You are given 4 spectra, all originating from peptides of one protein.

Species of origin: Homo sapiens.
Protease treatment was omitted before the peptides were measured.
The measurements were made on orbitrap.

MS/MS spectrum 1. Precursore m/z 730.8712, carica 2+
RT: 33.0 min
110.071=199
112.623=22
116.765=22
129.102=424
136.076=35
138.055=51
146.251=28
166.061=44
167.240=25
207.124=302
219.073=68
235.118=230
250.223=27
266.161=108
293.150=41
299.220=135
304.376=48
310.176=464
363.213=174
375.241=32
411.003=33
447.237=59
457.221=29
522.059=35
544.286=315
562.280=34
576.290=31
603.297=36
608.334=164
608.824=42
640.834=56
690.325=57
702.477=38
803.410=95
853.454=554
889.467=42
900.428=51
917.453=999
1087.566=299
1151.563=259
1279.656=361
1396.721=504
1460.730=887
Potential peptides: {"RAVM[Oxidation]ESINPHKY": "99%"}
Fragment matches:
ion	m/z
b8	917.453
parent	1460.730
b8-64	853.454
y2	310.176
b11	1279.656
y4	544.286
int(PH-28)	207.124
b10-64	1087.566
b10	1151.563
int(PH)	235.118
immonium H	110.071
int(PHK)	363.213
a3	299.220
int(HK)	266.161
b7	803.410
y3	447.237
b6	690.325
b8-17	900.428
y2-17	293.150
b5	603.297
immonium Y	136.076
b10(2+)	576.290
b4-17	457.221

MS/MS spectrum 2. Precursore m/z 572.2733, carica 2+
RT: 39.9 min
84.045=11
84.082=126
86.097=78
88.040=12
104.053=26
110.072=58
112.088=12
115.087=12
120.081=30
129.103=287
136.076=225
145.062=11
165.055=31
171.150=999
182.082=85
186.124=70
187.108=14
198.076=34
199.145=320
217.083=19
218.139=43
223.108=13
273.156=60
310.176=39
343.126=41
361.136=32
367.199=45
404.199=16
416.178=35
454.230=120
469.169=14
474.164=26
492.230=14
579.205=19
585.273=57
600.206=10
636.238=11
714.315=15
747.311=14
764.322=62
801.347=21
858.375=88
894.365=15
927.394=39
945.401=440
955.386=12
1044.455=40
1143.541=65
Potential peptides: {"VVSGSEMSGKY": "99%"}
Fragment matches:
ion	m/z
a2	171.150
y9	945.401
b2	199.145
immonium Y	136.076
immonium K-17	84.082
y4	454.230
y8	858.375
y1	182.082
int(GK)	186.124
parent	1143.541
int(SGK)	273.156
y5	585.273
y3	367.199
y2	310.176
y9-18	927.394
int(SGSE)	361.136
immonium M	104.053
y7	801.347
int(SE)	217.083
int(MSGK)	404.199
y6	714.315
int(VS)	187.108
immonium E-18	84.045
int(SG)	145.062

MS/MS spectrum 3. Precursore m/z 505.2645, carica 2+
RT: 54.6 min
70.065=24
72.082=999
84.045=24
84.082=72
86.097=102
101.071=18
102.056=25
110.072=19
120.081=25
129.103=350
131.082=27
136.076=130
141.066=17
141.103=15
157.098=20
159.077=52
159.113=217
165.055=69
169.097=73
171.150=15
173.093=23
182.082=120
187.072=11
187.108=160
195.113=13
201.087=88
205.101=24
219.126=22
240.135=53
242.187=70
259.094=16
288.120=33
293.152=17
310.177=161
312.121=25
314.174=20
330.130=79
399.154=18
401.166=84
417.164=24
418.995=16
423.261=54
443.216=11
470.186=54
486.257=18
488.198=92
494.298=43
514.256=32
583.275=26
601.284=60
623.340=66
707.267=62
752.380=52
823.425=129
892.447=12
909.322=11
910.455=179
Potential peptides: {"VSAEEALKY": "99%"}
Fragment matches:
ion	m/z
immonium V	72.082
a2	159.113
y8	910.455
y2	310.177
b2	187.108
immonium Y	136.076
y7	823.425
y1	182.082
immonium L/I	86.097
int(AE)	201.087
int(AEEA)	401.166
int(AEE)	330.130
b2-18	169.097
immonium K-17	84.082
int(LK)	242.187
y5	623.340
y3	423.261
b3-18	240.135
int(SA)	159.077
y6	752.380
y4	494.298
int(SAE)	288.120
int(SA-28)	131.082
immonium E	102.056
int(AEE-18)	312.121
int(SAEE)	417.164
immonium E-18	84.045
int(AE-28)	173.093
int(EAL)	314.174
y2-17	293.152
int(SA-18)	141.066
int(EE)	259.094
y8-18	892.447
int(EEAL)	443.216

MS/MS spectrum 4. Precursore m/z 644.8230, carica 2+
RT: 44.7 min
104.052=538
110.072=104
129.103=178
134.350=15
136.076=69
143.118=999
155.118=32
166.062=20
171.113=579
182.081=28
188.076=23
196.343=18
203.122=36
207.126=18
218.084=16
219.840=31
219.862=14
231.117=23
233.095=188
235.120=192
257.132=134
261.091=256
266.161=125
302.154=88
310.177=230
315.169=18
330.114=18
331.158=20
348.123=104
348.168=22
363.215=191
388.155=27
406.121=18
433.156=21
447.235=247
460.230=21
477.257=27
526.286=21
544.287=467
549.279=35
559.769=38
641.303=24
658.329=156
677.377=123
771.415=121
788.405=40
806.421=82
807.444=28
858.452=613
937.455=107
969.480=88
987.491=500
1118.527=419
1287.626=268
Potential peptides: {"AVMESINPHKY": "99%"}
Fragment matches:
ion	m/z
a2	143.118
y7	858.452
b2	171.113
immonium M	104.052
y8	987.491
y4	544.287
y9	1118.527
int(ME)	261.091
y3	447.235
y2	310.177
int(PH)	235.120
int(PHK)	363.215
int(ME-28)	233.095
y5	658.329
int(HK)	266.161
y6	771.415
int(MES)	348.123
immonium H	110.072
y8-18	969.480
b3	302.154
immonium Y	136.076
y9(2+)	559.769
int(VM-28)	203.122
y1	182.081
int(NPHK)	477.257
y5-17	641.303
int(VM)	231.117
int(PH-28)	207.126
int(SIN)	315.169
int(MES-18)	330.114

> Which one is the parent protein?
Elongator complex protein 1 (ELP1, O95163).

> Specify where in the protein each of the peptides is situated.
RAVMESINPHKY (824-835), AVMESINPHKY (825-835), VSAEEALKY (872-880), VVSGSEMSGKY (1172-1182).

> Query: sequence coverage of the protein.
Residues covered: 32; residues in the protein: 1332; coverage: 2%.